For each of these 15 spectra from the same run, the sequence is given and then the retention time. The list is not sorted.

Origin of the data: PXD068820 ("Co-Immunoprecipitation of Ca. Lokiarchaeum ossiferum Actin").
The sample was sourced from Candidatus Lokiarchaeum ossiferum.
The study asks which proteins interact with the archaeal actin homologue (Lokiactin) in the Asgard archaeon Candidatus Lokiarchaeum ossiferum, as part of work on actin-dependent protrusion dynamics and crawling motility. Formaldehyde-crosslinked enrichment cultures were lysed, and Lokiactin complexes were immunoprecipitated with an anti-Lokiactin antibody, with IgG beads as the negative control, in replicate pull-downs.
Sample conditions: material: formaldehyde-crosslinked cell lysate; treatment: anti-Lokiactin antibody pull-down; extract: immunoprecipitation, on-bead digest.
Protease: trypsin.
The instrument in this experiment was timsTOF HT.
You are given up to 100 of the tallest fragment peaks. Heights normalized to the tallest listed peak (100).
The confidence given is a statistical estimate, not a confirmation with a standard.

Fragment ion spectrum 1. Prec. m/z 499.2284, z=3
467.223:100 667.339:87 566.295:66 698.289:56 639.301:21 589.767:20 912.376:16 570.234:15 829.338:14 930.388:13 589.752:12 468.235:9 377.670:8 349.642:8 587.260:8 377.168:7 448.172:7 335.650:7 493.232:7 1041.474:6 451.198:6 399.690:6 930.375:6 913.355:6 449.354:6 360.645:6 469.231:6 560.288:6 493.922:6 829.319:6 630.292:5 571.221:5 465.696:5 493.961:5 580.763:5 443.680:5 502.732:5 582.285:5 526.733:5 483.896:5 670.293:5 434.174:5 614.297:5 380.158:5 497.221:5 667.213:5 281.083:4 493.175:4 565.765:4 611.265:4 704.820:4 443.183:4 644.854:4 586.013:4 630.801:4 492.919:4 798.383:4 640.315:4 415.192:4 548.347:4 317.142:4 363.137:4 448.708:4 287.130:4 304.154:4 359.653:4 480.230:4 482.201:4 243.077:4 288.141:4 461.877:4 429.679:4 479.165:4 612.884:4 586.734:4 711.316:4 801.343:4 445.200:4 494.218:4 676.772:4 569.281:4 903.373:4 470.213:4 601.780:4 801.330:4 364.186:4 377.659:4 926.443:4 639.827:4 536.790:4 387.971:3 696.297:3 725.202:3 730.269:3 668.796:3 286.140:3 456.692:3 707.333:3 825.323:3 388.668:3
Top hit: SMVHDQMTVYER, 99%
Explained peaks:
287.130  y2-NH3
364.186  internal-TVY
399.690  y6 2+
456.692  b8-H2O 2+
465.696  b8 2+
467.223  y3
493.232  prec-H2O 3+
566.295  y4
570.234  b5
580.763  y9-H2O 2+
589.767  y9 2+
630.292  y10-H2O 2+
639.301  y10 2+
667.339  y5
696.297  y11-NH3 2+
698.289  b6
704.820  y11 2+
798.383  y6
801.343  a7
829.338  b7
912.376  b8-H2O
913.355  b8-NH3
926.443  y7
930.375  b8
1041.474  y8
Eluted at 28.4 min

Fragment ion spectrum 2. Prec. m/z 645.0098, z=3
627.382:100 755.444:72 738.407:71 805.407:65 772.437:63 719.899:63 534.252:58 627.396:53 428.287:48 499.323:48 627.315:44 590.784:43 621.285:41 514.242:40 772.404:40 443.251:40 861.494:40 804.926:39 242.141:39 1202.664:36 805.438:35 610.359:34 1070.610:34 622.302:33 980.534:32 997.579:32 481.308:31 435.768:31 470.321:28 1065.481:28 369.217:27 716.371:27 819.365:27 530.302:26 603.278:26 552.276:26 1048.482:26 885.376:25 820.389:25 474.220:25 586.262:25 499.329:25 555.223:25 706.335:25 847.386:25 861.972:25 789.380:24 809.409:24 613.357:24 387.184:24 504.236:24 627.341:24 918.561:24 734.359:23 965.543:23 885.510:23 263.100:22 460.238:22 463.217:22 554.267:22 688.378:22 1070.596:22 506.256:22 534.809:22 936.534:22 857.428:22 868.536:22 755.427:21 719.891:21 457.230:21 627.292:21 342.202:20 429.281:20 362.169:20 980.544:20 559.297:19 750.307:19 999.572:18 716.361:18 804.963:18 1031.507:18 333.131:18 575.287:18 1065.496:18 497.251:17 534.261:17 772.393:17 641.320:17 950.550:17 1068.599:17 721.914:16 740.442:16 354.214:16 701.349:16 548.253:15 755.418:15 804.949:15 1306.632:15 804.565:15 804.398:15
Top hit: FDVTASLMAEIQQAPALK, 99%
Explained peaks:
263.100  b2
362.169  b3
387.184  internal-DVTA
428.287  y4
463.217  b4
499.323  y5
534.252  b5
534.809  y10 2+
603.278  b6-H2O
610.359  y6-NH3
621.285  b6
627.382  y6
716.361  b7-H2O
734.359  b7
738.407  y7-NH3
755.444  y7
847.386  b8-H2O
868.536  y8
980.544  y9-NH3
997.579  y9
1065.496  b10
1068.599  y10
1306.632  b12
Eluted at 64.8 min

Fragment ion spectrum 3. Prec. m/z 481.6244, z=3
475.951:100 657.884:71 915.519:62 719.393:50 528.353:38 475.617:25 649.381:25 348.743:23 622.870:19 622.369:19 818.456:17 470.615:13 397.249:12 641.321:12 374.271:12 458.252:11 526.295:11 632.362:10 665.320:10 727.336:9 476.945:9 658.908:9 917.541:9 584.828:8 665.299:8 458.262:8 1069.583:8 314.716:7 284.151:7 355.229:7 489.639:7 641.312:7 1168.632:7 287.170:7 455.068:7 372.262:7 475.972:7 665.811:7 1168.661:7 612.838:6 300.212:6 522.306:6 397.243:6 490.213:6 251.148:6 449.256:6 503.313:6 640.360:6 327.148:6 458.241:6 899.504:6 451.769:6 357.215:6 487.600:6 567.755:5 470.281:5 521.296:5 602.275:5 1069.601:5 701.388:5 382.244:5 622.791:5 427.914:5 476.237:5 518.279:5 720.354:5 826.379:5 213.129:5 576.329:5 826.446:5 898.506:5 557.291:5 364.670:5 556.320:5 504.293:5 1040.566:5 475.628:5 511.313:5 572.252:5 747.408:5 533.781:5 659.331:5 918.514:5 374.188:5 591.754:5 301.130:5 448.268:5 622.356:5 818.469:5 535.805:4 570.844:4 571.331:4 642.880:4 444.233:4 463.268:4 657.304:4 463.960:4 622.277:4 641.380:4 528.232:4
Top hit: KASLKPVSEEVKK, 99%
Explained peaks:
287.170  b3
357.215  internal-EVK
374.271  y3
382.244  b4-H2O
397.249  b8-H2O 2+
449.256  y8-H2O 2+
458.262  y8 2+
475.617  prec-H2O 3+
475.951  prec-NH3 3+
503.313  y4
522.306  y9 2+
526.295  b10-H2O 2+
528.353  b5
576.329  b11-NH3 2+
584.828  b11 2+
622.369  y11 2+
622.870  y11 2+ isotope
632.362  y5
640.360  b12-NH3 2+
641.312  internal-PVSEEV
649.381  y12-NH3 2+
657.884  y12 2+
701.388  y6-H2O
719.393  y6
818.456  y7
915.519  y8
1069.583  b10
1168.661  b11
Eluted at 16.8 min

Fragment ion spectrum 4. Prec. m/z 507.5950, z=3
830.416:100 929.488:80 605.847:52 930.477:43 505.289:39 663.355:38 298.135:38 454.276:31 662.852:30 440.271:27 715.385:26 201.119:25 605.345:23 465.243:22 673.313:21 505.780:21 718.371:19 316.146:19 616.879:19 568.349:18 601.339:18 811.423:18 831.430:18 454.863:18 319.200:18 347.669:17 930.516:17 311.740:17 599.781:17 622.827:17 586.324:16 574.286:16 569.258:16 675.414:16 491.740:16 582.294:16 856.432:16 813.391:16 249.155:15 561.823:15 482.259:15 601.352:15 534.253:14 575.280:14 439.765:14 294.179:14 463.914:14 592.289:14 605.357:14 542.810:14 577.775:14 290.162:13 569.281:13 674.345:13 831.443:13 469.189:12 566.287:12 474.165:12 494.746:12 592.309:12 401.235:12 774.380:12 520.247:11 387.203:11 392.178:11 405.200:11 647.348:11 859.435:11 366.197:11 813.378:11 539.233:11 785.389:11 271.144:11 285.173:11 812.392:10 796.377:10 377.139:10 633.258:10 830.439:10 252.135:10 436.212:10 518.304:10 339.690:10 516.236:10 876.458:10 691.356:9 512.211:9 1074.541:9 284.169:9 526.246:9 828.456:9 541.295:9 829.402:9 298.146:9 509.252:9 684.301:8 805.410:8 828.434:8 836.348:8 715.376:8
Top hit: YIDSIVDNFGIHK, 99%
Explained peaks:
249.155  a2
284.169  y2
298.135  internal-IDS-H2O
316.146  internal-IDS
392.178  b3
454.276  y4
465.243  y8 2+
574.286  b5-H2O
592.289  b5
601.339  y5
622.827  y11 2+
691.356  b6
715.385  y6
812.392  y7-H2O
813.391  y7-NH3
830.416  y7
929.488  y8
Eluted at 46.9 min

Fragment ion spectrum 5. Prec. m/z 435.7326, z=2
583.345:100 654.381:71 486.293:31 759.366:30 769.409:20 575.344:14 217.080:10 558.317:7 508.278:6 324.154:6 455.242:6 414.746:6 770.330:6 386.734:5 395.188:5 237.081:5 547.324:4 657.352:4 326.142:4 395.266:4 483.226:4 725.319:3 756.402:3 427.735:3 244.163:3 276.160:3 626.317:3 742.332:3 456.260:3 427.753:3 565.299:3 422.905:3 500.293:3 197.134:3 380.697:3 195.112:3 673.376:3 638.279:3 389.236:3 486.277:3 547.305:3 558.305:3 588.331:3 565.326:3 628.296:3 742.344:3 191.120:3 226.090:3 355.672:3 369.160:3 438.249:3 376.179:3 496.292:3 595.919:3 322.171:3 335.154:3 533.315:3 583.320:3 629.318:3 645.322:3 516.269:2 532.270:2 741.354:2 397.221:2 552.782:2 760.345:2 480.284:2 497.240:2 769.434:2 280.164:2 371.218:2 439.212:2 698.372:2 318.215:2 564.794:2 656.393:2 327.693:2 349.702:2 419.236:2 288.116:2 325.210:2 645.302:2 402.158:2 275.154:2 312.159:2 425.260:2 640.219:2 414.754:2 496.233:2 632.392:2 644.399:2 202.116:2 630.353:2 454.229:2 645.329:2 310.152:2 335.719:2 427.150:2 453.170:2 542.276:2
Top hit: TDAPPELK, 99%
Explained peaks:
195.112  internal-PP
217.080  b2
288.116  b3
324.154  internal-PPE
327.693  y6 2+
389.236  y3
395.188  internal-APPE
486.293  y4
565.326  y5-H2O
583.345  y5
654.381  y6
769.409  y7
Eluted at 23.2 min

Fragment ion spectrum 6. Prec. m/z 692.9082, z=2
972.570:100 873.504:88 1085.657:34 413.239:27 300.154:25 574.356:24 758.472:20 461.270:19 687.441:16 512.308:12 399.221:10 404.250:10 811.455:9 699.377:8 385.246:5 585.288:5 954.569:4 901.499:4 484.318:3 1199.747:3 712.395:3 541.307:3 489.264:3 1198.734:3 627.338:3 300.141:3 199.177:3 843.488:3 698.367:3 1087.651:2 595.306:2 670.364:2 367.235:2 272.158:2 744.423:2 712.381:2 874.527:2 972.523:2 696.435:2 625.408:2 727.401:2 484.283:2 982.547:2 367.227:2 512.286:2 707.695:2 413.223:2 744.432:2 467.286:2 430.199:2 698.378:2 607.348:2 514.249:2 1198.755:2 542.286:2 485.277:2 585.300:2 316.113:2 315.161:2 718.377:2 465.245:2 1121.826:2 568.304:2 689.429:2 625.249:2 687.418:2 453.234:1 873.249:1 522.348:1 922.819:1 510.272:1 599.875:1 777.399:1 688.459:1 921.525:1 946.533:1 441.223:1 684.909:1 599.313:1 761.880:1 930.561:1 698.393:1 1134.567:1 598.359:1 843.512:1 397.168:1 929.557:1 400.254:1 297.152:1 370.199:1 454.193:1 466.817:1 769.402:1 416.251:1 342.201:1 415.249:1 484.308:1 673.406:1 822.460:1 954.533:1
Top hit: ADIIVDALLGTGVK, 99%
Explained peaks:
272.158  a3
300.154  b3
342.201  internal-DII
385.246  a4
399.221  internal-IVDA
404.250  y4
413.239  b4
461.270  y5
512.308  b5
574.356  y6
599.875  y12 2+
627.338  b6
687.441  y7
698.367  b7
758.472  y8
811.455  b8
873.504  y9
954.569  y10-H2O
972.570  y10
1085.657  y11
1198.734  y12
1199.747  y12 isotope
Eluted at 60.3 min

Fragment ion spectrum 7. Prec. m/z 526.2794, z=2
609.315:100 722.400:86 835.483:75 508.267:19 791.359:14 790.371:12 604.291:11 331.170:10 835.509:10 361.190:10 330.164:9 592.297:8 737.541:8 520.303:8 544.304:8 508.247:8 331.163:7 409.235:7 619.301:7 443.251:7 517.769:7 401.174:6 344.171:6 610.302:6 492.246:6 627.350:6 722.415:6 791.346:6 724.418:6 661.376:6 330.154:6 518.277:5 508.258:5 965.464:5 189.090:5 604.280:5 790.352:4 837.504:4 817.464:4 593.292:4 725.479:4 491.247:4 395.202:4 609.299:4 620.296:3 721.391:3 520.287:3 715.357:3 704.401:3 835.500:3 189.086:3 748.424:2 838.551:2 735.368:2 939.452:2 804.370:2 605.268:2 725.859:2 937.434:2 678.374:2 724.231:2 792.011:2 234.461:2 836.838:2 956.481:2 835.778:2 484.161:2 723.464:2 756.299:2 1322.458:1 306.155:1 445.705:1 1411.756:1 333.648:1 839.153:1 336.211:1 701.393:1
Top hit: SEILTFWR, 99%
Explained peaks:
189.086  a2
330.164  b3
344.171  y2-NH3
443.251  b4
508.267  y3
517.769  prec-NH3 2+
544.304  b5
609.315  y4
722.400  y5
835.483  y6
Eluted at 52.2 min

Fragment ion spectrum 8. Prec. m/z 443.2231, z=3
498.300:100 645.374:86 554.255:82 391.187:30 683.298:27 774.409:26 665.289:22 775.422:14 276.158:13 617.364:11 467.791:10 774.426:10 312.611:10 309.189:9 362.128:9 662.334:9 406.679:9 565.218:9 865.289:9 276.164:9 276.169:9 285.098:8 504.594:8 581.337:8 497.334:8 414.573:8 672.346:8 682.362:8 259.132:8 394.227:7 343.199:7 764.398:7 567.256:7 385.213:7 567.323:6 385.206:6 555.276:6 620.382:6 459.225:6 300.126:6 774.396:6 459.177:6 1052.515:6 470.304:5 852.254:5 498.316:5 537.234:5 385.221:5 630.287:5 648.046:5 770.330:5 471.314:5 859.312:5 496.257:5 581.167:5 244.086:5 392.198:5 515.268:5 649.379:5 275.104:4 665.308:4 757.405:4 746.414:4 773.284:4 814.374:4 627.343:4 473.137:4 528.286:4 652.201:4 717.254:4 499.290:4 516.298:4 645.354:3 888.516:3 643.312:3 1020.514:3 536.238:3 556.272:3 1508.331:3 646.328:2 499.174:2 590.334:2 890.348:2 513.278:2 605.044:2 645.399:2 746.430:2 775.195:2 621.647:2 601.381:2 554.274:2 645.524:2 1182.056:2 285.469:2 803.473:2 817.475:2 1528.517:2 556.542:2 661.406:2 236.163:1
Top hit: LRDLFEYDTR, 99%
Explained peaks:
276.169  y2
385.221  b3
391.187  y3
406.679  y6-H2O 2+
470.304  a4
498.300  b4
536.238  y4-H2O
537.234  y4-NH3
554.255  y4
645.374  b5
665.289  y5-H2O
683.298  y5
746.414  a6
774.409  b6
1052.515  b8
Eluted at 38.8 min

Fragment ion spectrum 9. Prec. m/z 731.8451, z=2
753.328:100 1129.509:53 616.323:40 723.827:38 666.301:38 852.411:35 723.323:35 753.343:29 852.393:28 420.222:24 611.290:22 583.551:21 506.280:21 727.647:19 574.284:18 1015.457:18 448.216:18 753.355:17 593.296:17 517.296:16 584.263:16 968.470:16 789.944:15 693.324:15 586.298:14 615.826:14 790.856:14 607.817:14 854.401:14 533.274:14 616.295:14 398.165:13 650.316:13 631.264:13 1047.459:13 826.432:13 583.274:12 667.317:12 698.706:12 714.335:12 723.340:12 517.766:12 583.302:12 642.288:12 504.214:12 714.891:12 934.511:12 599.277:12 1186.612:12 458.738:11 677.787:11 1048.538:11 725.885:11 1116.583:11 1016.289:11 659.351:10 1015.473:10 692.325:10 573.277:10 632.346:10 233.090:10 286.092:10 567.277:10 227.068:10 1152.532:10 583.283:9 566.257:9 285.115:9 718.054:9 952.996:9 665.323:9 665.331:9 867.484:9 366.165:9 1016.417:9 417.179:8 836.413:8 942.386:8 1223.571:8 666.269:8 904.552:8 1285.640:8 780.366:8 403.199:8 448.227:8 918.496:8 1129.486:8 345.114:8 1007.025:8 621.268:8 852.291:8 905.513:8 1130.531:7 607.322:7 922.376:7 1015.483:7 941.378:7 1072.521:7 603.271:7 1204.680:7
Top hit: YGLNYVSC[+57.0215]SPFR, 99%
Explained peaks:
448.216  b4
506.280  y4
611.290  b5
650.316  y11 2+
666.301  y5
693.324  b6-NH3
723.323  prec-NH3 2+
723.827  prec-NH3 2+ isotope
753.328  y6
780.366  b7-NH3
852.411  y7
1015.473  y8
1129.509  y9
Eluted at 45.3 min

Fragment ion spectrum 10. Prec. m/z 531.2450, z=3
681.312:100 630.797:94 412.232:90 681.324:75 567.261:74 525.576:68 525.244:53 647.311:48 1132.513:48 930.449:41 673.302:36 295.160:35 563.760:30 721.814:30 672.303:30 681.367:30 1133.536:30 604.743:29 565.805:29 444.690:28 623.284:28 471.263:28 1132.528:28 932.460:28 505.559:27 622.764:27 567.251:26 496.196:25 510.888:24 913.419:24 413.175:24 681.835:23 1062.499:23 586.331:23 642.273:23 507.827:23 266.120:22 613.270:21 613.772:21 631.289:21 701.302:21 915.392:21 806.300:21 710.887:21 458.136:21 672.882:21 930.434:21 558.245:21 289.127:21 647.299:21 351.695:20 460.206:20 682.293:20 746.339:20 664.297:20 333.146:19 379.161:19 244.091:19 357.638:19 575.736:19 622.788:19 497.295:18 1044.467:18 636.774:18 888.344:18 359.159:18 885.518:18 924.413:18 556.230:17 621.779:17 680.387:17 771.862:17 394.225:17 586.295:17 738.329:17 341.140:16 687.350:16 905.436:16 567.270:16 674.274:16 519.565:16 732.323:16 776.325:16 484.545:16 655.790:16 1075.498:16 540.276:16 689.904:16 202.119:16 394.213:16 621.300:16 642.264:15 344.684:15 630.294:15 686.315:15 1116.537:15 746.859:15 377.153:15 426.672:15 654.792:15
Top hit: TETQAMNEFQHQK, 99%
Explained peaks:
359.159  internal-ETQ
412.232  y3
460.206  b4
525.244  prec-H2O 3+
525.576  prec-NH3 3+
558.245  y9-NH3 2+
621.779  y10-H2O 2+
630.797  y10 2+
672.303  y11-H2O 2+
681.312  y11 2+
687.350  y5
776.325  b7
888.344  b8-NH3
913.419  y7-NH3
930.449  y7
1044.467  y8-NH3
1132.513  y9
Eluted at 24.3 min

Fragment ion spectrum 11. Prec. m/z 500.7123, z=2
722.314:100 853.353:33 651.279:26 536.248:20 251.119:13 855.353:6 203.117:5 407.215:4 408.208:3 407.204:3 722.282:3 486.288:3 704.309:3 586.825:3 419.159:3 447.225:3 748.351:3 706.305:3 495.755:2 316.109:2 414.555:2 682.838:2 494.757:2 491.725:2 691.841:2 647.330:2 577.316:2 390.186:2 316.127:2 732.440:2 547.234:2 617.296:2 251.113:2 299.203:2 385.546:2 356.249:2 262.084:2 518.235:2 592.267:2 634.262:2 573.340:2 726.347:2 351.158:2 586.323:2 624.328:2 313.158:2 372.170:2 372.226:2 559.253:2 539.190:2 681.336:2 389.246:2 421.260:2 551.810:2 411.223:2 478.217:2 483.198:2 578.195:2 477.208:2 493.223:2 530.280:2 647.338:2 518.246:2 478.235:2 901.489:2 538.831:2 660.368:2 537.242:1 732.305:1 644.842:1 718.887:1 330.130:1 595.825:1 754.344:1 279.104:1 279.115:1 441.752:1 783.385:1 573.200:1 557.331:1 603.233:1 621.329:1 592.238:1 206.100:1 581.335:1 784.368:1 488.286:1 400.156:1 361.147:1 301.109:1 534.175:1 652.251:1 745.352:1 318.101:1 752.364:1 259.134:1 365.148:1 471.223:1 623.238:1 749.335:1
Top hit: FMADEMTR, 99%
Explained peaks:
251.119  a2
279.115  b2
390.186  y3-NH3
407.204  y3
518.235  y4-H2O
536.248  y4
651.279  y5
704.309  y6-H2O
722.314  y6
853.353  y7
Eluted at 28.8 min

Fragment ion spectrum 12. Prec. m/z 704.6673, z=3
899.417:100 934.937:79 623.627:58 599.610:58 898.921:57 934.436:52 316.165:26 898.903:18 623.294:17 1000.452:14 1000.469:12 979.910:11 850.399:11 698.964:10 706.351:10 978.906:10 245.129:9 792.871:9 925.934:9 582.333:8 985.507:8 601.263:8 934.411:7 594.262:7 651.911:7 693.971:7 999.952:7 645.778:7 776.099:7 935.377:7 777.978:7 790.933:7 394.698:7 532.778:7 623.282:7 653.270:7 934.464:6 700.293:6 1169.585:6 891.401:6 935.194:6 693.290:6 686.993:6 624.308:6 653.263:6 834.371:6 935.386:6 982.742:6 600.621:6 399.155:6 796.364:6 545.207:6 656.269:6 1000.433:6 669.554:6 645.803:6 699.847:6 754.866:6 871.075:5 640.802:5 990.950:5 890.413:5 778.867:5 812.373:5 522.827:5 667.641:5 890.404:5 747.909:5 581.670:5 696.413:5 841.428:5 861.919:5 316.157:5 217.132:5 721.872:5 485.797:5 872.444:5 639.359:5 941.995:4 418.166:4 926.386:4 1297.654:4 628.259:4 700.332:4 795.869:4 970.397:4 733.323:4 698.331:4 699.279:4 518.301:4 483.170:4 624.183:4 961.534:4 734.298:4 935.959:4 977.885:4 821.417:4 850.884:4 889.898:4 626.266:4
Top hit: IMAPDDATQNAC[+57.0215]EIIHQGK, 99%
Explained peaks:
245.129  b2
316.165  b3
399.155  internal-APDD
582.333  y5
599.610  y16 3+
623.294  y17 3+
628.259  internal-PDDATQ
640.802  y11-NH3 2+
699.847  y12 2+
792.871  y14 2+
850.399  y15 2+
889.898  y16-H2O 2+
890.404  y16-NH3 2+
898.921  y16 2+
899.417  y16 2+ isotope
925.934  y17-NH3 2+
926.386  b9-NH3
934.436  y17 2+
934.937  y17 2+ isotope
990.950  y18-H2O 2+
999.952  y18 2+
1000.452  y18 2+ isotope
1169.585  y10
1297.654  y11
Eluted at 38.6 min

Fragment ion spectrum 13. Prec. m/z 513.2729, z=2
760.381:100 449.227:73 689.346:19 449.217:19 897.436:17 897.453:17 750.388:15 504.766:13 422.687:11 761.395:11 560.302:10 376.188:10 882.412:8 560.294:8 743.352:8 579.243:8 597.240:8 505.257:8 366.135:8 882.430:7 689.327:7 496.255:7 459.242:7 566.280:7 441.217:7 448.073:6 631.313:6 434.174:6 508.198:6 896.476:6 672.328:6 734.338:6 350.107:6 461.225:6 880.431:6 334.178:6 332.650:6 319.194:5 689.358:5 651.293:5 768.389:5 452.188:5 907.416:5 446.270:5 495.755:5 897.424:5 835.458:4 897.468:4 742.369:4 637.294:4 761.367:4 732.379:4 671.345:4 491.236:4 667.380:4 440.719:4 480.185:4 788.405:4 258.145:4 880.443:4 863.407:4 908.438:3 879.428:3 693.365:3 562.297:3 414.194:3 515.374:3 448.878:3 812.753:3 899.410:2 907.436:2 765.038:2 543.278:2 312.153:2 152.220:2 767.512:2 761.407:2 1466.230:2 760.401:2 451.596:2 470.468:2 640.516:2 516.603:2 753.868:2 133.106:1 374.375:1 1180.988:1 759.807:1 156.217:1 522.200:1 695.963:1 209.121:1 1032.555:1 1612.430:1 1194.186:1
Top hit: KHAENLGEK, 99%
Explained peaks:
258.145  y2-H2O
414.194  internal-ENLG
449.217  b4-NH3
449.227  y8 2+
452.188  internal-HAEN
543.278  y5-NH3
560.302  y5
689.346  y6
693.365  b6
732.379  b7-H2O
742.369  y7-H2O
743.352  y7-NH3
750.388  b7
760.381  y7
879.428  b8
897.436  y8
Eluted at 9.6 min

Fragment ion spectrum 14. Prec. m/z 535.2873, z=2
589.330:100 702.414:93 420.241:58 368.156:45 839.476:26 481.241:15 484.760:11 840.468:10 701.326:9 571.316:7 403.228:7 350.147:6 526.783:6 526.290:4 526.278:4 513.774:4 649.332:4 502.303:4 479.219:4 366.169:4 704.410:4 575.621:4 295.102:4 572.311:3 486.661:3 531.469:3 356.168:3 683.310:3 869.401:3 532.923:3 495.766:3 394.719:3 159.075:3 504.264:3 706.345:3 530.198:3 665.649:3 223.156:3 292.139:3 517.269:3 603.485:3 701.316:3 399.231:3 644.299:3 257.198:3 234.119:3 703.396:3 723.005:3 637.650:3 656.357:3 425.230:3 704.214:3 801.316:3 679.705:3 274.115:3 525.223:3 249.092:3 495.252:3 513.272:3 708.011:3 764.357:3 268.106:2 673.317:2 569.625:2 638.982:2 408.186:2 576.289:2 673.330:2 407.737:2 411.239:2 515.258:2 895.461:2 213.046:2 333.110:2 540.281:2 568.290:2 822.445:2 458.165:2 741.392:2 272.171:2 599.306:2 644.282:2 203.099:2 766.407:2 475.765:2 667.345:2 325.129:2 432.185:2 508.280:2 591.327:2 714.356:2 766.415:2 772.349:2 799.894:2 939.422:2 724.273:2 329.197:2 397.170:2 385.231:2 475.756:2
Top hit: TEHISVVER, 99%
Explained peaks:
203.099  a2
350.147  b3-H2O
368.156  b3
403.228  y3
411.239  y7-H2O 2+
420.241  y7 2+
475.756  y8-H2O 2+
481.241  b4
484.760  y8 2+
502.303  y4
526.278  prec-H2O 2+
571.316  y5-H2O
572.311  y5-NH3
589.330  y5
649.332  b6-H2O
667.345  b6
702.414  y6
766.407  b7
822.445  y7-NH3
839.476  y7
895.461  b8
Eluted at 21.9 min

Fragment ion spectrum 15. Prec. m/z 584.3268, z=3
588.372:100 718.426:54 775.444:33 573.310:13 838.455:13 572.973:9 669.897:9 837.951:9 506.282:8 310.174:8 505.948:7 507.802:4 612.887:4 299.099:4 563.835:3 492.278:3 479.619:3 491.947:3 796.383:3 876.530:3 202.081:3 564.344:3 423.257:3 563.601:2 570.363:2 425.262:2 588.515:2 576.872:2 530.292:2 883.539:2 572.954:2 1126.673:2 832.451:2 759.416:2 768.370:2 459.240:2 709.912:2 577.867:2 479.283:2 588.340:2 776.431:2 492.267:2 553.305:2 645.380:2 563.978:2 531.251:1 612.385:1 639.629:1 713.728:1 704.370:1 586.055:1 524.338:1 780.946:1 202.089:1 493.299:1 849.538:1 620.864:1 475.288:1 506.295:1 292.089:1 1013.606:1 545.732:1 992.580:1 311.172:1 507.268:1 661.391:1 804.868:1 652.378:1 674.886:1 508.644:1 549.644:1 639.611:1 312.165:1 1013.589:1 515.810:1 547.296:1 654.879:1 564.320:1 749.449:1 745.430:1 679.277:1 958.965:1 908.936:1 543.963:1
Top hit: SNNPDAIRPLIHLYK, 99%
Explained peaks:
202.081  b2
299.099  b3-NH3
310.174  y2
423.257  y3
479.283  y12 3+
553.305  internal-PDAIR
576.872  y9 2+
612.385  y10 2+
661.391  y11-NH3 2+
669.897  y11 2+
709.912  y12-NH3 2+
718.426  y12 2+
775.444  y13 2+
832.451  y14 2+
883.539  y7
Eluted at 40.7 min